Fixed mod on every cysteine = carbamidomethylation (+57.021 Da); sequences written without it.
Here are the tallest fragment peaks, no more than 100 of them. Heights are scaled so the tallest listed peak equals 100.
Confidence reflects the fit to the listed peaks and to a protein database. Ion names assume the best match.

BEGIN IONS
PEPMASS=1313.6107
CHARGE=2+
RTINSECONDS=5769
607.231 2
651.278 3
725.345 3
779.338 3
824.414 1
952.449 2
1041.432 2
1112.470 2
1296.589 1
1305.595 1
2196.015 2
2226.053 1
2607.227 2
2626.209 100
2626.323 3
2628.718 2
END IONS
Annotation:
y_6: 725.345
y_7: 824.414
y_19: 2196.015
b_6: 651.278
b_7: 779.338
b_9: 1041.432
b_10: 1112.470
precursor: 2626.209
Proposed sequence: EGMLGYQFDAPFVFAEVNSDVYK, 90%
Intensity explained: 89%; Bond coverage: 7 of 22; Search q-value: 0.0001; Precursor neutral mass: 2625.207 Da

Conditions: Digest: trypsin. Acquired on timsTOF Pro.